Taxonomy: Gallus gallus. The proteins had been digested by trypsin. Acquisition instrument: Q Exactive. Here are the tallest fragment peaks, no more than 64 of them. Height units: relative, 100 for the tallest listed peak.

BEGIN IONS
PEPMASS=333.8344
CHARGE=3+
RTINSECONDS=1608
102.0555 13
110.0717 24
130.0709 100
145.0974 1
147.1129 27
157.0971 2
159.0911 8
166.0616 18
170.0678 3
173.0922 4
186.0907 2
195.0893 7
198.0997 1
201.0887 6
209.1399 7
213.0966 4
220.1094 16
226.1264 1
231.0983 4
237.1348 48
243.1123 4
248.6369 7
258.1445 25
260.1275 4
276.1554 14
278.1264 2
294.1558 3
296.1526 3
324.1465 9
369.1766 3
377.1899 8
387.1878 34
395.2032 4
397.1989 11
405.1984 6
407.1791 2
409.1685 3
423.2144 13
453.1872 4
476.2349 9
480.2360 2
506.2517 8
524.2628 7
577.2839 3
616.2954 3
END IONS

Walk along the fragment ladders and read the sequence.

Precursor neutral mass is 998.481 Da (m/z 333.8344, charge state 3+).

y series read C-terminus first; origin at water plus a proton (19.018):
y1 147.1129: +128.0951 = K
y2 276.1554: +129.0425 = E
y3 405.1984: +129.0430 = E
y4 476.2349: +71.0365 = A
y5 577.2839: +101.0490 = T
From: last y ion; to: whole peptide (MH+); difference: 422.20 = an unassigned stretch

b series, read from the N-terminus, starting from a proton (1.007):
b2 237.1348: +236.1275 = a gap, perhaps H + V
b3 423.2144: +186.0796 = W
b4 524.2628: +101.0484 = T

What the steps support is (236.1275 Da)WTAEEK; they leave the rest open.

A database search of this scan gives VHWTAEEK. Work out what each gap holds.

236.1275 = VH (calculated 236.127)
Whole peptide: calculated 998.482 Da, measured 998.481.

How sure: 99%
Ion assignments: 102.0555 = E immonium, 110.0717 = H immonium, 145.0974 = internal TA-CO, 147.1129 = y1, 159.0911 = W immonium, 173.0922 = internal TA, 201.0887 = internal AE, 209.1399 = a2, 237.1348 = b2, 258.1445 = y2-H2O, 276.1554 = y2, 296.1526 = internal HW-CO, 324.1465 = internal HW, 387.1878 = y3-H2O, 405.1984 = y3, 423.2144 = b3, 476.2349 = y4, 506.2517 = b4-H2O, 524.2628 = b4, 577.2839 = y5